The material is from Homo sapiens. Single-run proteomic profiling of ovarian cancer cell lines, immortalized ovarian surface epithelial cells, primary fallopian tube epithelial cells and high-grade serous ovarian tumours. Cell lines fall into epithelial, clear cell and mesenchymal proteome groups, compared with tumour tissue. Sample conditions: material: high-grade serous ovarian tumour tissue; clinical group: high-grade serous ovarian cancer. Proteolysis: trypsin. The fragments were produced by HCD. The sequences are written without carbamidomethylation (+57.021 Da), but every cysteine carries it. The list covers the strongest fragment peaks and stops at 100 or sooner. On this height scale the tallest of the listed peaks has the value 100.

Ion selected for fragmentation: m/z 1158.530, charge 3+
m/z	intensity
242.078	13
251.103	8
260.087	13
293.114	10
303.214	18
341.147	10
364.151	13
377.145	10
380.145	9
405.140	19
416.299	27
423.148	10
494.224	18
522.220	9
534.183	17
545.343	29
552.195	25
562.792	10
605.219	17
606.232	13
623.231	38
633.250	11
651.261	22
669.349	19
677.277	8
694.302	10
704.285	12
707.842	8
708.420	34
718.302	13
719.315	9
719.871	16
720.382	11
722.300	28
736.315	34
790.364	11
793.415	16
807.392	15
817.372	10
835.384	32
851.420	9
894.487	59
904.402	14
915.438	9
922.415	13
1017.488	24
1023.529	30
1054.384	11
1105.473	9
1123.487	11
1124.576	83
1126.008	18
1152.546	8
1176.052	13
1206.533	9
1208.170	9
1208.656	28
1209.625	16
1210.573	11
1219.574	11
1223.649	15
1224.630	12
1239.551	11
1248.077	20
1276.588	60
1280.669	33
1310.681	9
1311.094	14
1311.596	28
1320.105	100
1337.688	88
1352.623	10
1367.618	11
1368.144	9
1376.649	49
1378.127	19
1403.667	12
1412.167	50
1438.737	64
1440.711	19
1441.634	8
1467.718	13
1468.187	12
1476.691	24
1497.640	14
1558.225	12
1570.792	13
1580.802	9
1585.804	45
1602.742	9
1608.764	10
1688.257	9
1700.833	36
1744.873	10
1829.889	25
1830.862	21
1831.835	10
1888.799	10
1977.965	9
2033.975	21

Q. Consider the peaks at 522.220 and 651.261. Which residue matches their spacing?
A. The residue matching the gap of 129.041 is glutamate (E), residue mass 129.043.

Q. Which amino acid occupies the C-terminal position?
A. That is lysine (K).

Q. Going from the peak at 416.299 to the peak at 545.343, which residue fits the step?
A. gap=129.044; residue=glutamate (E); residue mass=129.043

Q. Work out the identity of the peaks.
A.
242.08,int N(deam)GS-H2O
251.10,int SY
260.09,int N(deam)GS
293.11,int YE
303.21,y2
341.15,b4-H2O
364.15,int YEA
380.15,int SYE
416.30,y3
494.22,a5
522.22,b5
545.34,y4
562.79,y8++
633.25,b6-H2O
651.26,b6
669.35,y11++
694.30,a7
704.29,b7-H2O
719.87,y12++
722.30,b7
793.42,y13++
807.39,a8
817.37,b8-H2O
835.38,b8
894.49,y6
904.40,b9-H2O
915.44,y15++
922.42,b9
1017.49,y17++
1023.53,y7
1105.47,b12-H2O
1123.49,b12
1124.58,y8
1176.05,y20++
1206.53,b13-H2O
1210.57,y21-H2O++
1219.57,y21++
1223.65,y9
1239.55,y22-NH3++
1248.08,y22++
1276.59,y23++
1280.67,y10
1311.09,y24-H2O++
1311.60,y24-NH3++
1320.11,y24++
1337.69,y11
1368.14,y25-NH3++
1376.65,y25++
1403.67,y26-NH3++
1412.17,y26++
1438.74,y12
1468.19,y27-NH3++
1476.69,y27++
1497.64,b16
1558.23,y28++
1585.80,y13
1700.83,y14
1829.89,y15
1888.80,b19
2033.98,y17

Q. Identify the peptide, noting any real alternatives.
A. VN(deam)GSYEALSGGSTSEGFEDFTGGVTEWYELRK
Probability correct: 99%
Competing matches: nothing close

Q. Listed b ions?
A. b5, b6, b7, b8, b9, b12, b16 and b19.

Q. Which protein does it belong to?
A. Calpain-1 catalytic subunit (CAPN1, P07384), residues 198 to 229.

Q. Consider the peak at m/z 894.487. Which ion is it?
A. The ion y6 gives the peak at m/z 894.487; it corresponds to the last 6 residues (WYELRK), charge 1+.

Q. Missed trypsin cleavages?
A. The enzyme failed to cut after R31, giving a count of 1.